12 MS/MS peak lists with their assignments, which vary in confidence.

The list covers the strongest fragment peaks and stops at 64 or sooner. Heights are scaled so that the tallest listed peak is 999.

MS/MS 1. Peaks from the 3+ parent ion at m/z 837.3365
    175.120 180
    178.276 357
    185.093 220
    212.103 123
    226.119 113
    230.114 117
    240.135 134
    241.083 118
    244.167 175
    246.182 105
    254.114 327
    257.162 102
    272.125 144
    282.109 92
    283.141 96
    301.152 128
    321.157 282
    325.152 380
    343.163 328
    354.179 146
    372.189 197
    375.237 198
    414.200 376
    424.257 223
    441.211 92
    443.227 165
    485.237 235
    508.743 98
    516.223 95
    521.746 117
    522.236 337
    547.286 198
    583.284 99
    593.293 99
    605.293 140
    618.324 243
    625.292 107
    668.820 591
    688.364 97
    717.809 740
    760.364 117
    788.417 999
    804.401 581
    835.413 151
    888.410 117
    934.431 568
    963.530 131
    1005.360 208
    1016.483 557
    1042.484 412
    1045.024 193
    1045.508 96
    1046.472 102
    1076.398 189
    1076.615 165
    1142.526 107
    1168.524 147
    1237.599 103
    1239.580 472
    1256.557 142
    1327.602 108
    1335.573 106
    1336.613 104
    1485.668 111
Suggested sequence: no confident match

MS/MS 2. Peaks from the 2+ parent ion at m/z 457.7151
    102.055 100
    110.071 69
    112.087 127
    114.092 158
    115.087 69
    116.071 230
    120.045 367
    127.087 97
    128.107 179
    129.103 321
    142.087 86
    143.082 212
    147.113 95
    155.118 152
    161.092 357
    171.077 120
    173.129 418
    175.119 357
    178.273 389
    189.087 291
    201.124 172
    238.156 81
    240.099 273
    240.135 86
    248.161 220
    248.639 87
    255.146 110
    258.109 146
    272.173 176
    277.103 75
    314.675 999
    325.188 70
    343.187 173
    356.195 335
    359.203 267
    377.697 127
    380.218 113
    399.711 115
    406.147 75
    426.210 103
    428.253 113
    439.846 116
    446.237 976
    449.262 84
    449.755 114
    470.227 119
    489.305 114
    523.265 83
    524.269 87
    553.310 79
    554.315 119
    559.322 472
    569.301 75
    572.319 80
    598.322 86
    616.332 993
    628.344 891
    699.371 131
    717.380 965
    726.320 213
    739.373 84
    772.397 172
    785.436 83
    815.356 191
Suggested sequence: VTGS(ph)LETK, probability 85%; alternatively VTGSLET(ph)K, probability 10%
Explained peaks (first sequence): {"y(1) +K": 147.113, "y(2) +T": 248.161, "y(7)": 815.356, "b(2) +VT": 201.124, "y(1)-H2O": 129.103, "y(3)-H2O": 359.203, "y(5)-H3PO4": 559.322, "y(6)-H3PO4": 616.332, "y(7)-H3PO4": 717.380, "b(3)-H2O": 240.135, "b(6)-H3PO4": 569.301, "a(2)": 173.129, "immonium E": 102.055}

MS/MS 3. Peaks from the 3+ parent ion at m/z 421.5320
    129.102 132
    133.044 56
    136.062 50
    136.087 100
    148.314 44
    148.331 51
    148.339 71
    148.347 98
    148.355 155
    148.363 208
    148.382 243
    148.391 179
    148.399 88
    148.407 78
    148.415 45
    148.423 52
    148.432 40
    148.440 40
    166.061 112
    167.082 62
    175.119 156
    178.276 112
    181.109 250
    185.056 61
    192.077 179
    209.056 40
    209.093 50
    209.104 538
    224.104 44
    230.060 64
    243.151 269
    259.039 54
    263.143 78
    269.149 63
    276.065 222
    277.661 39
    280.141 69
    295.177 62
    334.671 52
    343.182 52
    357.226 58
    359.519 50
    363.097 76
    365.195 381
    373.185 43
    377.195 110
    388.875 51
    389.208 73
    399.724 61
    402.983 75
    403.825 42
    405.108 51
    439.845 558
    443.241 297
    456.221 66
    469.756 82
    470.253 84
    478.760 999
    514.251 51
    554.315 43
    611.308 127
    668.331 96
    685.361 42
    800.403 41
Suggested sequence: AHASLMS(ph)PGRR, probability 99%
Explained peaks: {"y(1) +R": 175.119, "y(4)++ +PGR": 243.151, "b(2) +AH": 209.104, "b(3) +A": 280.141, "y(5)-H3PO4": 554.315, "y(5)-H3PO4++": 277.661, "y(6)-H3PO4": 685.361, "y(6)-H3PO4++": 343.182, "y(7)-H3PO4++": 399.724, "y(8)-H3PO4++": 443.241, "y(9)-H3PO4++": 478.760, "a(2)": 181.109, "p-H3PO4+++": 388.875, "p-H3PO4+++ iso1": 389.208}

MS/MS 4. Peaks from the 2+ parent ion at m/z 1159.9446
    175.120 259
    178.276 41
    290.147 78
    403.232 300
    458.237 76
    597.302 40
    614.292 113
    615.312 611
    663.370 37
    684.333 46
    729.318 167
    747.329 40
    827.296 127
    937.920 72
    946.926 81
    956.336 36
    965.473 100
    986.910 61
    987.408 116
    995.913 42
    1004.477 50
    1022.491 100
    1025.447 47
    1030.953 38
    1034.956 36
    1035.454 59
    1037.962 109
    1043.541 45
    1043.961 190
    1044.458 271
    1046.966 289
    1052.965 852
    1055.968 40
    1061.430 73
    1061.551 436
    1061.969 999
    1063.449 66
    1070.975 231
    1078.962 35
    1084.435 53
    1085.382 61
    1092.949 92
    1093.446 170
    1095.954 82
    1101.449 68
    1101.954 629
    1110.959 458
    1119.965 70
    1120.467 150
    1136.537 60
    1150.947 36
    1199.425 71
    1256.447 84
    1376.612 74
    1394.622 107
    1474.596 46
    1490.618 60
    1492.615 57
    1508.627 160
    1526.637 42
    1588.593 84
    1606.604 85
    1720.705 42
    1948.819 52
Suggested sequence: TEARS(ph)SDEENGPPSS(ph)PDLDR, probability 65%; alternatively TEARSS(ph)DEENGPPSS(ph)PDLDR, probability 30%
Explained peaks (first sequence): {"y(1) +R": 175.120, "y(2) +D": 290.147, "y(3) +L": 403.232, "y(5) +PD": 615.312, "y(9)": 1063.449, "y(10) +G": 1120.467, "b(4)": 458.237, "b(7) +S(ph)SD": 827.296, "b(8) +E": 956.336, "b(9) +E": 1085.382, "b(10) +N": 1199.425, "b(11) +G": 1256.447, "y(5)-H2O": 597.302, "y(6)-H3PO4": 684.333, "y(9)-H3PO4": 965.473, "y(10)-H3PO4": 1022.491, "y(11)-H3PO4": 1136.537, "y(13)-H3PO4": 1394.622, "y(13)-H2O": 1474.596, "y(18)-H3PO4++": 995.913, "b(6)-H3PO4": 614.292, "b(7)-H3PO4": 729.318, "b(9)-H3PO4": 987.408, "b(10)-H3PO4": 1101.449, "b(15)-H3PO4": 1606.604, "p-H3PO4++": 1110.959, "p-H2O++": 1150.947}

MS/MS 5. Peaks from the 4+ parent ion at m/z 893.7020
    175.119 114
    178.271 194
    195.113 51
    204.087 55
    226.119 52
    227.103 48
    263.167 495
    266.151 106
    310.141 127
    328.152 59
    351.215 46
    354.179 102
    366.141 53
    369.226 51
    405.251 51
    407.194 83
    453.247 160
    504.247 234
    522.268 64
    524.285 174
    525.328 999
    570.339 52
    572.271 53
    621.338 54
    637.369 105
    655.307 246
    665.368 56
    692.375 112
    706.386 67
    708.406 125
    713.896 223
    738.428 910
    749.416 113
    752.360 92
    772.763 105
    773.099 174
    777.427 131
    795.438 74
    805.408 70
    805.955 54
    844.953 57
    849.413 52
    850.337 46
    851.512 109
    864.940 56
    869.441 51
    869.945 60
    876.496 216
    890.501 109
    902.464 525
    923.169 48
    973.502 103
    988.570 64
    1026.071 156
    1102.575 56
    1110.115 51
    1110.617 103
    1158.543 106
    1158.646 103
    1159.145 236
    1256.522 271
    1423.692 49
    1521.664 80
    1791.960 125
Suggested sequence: no peptide assigned

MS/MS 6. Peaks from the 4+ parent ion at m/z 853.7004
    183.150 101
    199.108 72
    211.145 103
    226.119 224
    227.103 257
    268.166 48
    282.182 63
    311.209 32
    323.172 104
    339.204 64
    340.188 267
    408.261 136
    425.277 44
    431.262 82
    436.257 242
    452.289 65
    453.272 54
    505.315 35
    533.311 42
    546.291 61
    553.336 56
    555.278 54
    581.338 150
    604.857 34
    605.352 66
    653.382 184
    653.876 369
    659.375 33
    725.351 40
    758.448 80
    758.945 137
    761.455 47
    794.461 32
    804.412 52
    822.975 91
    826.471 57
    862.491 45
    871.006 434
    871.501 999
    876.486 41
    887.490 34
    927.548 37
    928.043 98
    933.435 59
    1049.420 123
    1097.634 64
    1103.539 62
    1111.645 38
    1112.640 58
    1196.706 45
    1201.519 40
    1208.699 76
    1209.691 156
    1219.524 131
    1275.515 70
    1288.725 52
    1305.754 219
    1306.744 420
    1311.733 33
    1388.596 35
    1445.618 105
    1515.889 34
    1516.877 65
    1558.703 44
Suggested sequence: unidentified

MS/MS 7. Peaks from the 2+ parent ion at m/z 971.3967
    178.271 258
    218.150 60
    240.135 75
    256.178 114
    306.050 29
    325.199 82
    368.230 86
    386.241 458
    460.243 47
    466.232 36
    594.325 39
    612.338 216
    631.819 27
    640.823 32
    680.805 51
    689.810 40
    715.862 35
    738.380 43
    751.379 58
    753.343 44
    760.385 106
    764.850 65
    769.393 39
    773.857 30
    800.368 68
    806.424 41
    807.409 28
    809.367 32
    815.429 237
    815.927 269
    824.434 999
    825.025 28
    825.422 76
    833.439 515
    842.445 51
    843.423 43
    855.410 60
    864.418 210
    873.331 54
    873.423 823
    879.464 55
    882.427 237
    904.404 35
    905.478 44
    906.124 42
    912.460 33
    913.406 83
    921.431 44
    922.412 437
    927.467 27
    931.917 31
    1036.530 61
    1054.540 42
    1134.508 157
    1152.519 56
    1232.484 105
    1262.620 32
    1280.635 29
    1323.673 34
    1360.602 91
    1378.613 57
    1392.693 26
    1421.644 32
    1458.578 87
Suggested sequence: RVS(ph)SSRS(ph)VSGS(ph)PEPAAK, probability 35%; alternatively RVS(ph)S(ph)SRSVSGS(ph)PEPAAK, probability 20%; alternatively RVS(ph)SS(ph)RSVSGS(ph)PEPAAK, probability 20%; alternatively RVS(ph)SSRSVS(ph)GS(ph)PEPAAK, probability 5%; alternatively anything else, probability 20%
Explained peaks (first sequence): {"y(2) +AK": 218.150, "y(4) +PA": 386.241, "y(6) +PE": 612.338, "b(2) +RV": 256.178, "b(6)": 753.343, "y(4)-H2O": 368.230, "y(6)-H2O": 594.325, "y(8)-H3PO4": 738.380, "y(14)-H3PO4": 1421.644, "b(3)-H3PO4": 325.199, "b(8)-H3PO4": 921.431, "b(11)-H3PO4": 1232.484, "b(13)-H3PO4": 1458.578, "p-H3PO4++": 922.412, "int. PAA": 240.135, "int. PEPAA": 466.232}

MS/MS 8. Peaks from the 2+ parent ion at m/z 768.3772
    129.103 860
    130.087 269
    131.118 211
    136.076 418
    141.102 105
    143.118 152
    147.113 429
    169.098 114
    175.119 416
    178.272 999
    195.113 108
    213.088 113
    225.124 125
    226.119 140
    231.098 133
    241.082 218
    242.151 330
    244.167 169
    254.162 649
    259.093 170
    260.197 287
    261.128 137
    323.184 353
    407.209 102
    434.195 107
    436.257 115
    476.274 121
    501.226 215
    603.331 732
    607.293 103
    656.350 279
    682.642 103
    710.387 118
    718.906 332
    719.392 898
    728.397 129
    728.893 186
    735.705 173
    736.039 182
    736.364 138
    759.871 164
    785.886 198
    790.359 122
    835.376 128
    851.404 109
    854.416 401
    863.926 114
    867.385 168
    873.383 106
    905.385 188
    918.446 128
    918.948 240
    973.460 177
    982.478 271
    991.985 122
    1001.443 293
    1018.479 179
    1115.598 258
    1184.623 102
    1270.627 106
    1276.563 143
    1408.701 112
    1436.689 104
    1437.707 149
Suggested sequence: none found

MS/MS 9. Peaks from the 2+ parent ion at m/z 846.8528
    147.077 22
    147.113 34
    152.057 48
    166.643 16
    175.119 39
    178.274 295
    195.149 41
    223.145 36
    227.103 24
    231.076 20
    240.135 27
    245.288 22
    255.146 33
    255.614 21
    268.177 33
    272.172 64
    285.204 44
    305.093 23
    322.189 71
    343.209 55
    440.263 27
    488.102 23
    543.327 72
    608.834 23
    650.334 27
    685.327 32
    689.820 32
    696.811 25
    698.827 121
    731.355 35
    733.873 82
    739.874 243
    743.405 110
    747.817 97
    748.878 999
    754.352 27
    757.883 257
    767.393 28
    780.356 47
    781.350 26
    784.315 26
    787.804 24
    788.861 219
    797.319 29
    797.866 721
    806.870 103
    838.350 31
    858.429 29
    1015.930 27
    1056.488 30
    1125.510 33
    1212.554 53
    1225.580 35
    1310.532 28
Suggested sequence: KRS(ph)SS(ph)EDAESLAPR, probability 40%; alternatively KRSS(ph)S(ph)EDAESLAPR, probability 35%; alternatively KRS(ph)S(ph)SEDAESLAPR, probability 25%
Explained peaks (first sequence): {"y(1) +R": 175.119, "y(2) +P": 272.172, "y(3) +A": 343.209, "y(5) +SL": 543.327, "y(7) +AE": 743.405, "y(8) +D": 858.429, "b(2) +KR": 285.204, "y(2)-NH3": 255.146, "y(10)-H3PO4": 1056.488, "y(12)-H3PO4": 1310.532, "b(2)-NH3": 268.177, "p-H3PO4++": 797.866}

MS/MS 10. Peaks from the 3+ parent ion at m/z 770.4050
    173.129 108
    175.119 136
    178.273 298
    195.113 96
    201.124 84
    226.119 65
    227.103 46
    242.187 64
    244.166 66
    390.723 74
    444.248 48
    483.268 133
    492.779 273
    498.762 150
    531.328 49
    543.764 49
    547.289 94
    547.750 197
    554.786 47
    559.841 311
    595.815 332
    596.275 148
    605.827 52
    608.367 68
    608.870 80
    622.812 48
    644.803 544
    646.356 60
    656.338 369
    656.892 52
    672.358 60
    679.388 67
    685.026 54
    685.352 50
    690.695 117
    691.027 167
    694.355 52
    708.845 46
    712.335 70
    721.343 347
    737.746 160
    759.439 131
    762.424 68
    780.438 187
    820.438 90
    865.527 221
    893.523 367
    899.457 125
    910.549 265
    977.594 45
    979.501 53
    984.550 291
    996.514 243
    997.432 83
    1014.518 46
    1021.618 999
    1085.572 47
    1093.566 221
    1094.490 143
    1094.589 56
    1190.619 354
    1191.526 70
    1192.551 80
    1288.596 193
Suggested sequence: unassigned

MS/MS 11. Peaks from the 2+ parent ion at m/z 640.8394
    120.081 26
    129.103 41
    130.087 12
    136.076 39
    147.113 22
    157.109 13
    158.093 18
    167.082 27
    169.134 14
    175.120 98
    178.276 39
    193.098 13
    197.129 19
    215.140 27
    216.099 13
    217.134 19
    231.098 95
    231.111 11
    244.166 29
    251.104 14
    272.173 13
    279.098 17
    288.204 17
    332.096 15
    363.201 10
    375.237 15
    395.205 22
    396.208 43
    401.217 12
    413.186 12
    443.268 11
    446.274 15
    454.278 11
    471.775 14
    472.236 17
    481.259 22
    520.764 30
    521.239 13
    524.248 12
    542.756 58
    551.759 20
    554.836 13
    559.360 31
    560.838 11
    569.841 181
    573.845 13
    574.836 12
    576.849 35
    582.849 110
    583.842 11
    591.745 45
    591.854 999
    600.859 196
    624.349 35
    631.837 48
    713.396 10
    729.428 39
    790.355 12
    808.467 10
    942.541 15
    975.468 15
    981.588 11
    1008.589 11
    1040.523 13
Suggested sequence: SPLRTS(ph)LASLR, probability 55%; alternatively SPLRT(ph)SLASLR, probability 40%
Explained peaks (first sequence): {"y(1) +R": 175.120, "y(2) +L": 288.204, "y(3) +S": 375.237, "y(4) +A": 446.274, "y(5) +L": 559.360, "b(4)": 454.278, "y(1)-H2O": 157.109, "y(1)-NH3": 158.093, "y(7)-H3PO4": 729.428, "y(8)-H3PO4++": 443.268, "b(2)-H2O": 167.082, "b(6)-H3PO4": 624.349, "b(8)-H3PO4": 808.467, "b(9)-H2O": 975.468, "b(10)-H3PO4": 1008.589, "p-H3PO4++": 591.854, "p-H2O++": 631.837}

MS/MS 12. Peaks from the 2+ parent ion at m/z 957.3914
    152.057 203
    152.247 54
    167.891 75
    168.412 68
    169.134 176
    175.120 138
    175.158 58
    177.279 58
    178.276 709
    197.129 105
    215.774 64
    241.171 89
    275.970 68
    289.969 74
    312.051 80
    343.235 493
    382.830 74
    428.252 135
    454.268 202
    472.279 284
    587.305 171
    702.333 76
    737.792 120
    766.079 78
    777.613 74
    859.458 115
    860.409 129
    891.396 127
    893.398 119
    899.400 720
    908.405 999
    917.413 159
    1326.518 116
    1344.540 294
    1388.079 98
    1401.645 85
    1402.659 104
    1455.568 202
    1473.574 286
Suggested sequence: not identified

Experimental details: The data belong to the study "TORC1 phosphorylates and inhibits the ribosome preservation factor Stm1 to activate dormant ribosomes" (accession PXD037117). The study covers Saccharomyces cerevisiae and Homo sapiens. MS/MS acquired on Orbitrap Fusion Lumos.